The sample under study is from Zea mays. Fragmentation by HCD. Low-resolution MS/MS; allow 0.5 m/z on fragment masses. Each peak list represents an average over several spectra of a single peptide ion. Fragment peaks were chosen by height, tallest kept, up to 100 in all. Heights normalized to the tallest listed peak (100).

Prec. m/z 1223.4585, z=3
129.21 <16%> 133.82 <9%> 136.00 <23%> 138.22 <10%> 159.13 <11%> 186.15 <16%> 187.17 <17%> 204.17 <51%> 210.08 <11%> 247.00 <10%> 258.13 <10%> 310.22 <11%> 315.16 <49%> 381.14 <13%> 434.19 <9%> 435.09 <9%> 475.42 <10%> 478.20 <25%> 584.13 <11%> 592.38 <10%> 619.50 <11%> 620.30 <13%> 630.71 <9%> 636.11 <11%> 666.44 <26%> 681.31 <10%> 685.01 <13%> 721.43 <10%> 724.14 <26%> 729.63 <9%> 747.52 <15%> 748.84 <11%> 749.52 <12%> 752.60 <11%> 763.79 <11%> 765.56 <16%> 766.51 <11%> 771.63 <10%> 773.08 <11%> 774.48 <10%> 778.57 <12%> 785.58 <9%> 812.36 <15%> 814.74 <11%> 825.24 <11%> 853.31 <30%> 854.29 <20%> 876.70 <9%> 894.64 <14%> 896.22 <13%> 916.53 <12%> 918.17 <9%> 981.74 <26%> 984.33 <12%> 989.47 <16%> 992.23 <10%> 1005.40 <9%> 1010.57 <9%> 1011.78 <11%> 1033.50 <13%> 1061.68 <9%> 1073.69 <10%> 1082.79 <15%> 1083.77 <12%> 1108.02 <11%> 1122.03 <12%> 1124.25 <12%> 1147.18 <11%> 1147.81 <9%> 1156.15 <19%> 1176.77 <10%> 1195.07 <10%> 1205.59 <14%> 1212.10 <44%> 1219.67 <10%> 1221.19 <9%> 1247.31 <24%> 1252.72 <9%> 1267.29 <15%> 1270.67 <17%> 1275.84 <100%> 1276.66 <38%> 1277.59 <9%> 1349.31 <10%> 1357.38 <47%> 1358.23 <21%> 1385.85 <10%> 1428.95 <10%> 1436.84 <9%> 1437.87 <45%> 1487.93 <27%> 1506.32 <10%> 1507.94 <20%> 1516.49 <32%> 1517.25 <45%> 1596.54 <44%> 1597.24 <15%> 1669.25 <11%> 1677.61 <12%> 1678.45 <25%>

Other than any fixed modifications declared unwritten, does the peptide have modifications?
Yes, list carbamidomethylation on C5, carbamidomethylation on C8, carbamidomethylation on C18, carbamidomethylation on C19 and carbamidomethylation on C22.

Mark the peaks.
1275.84,y21++
315.16,b3
1357.38,y22++
1596.54,y26++
1516.49,y25++
853.31,y13++
1487.93,y24++
666.44,y5
981.74,y15++
478.20,b4
1247.31,y20++
136.00,Y immonium
1270.67,y10
187.17,b2
765.56,y6
1082.79,y17++
894.64,y7
381.14,y3
620.30,b5-H2O
1677.61,y27++
310.22,y2
159.13,a2
773.08,y12++
1147.18,y18++
592.38,y9++

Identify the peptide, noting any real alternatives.
1. GEQYC[+57.0215]GTC[+57.0215]YGAEESDEQC[+57.0215]C[+57.0215]NSC[+57.0215]EEVREAYK - near certain, 99%

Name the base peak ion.
The m/z 1275.84 peak is y21++, meaning the last 21 residues (GAEESDEQCCNSCEEVREAYK), charge 2+.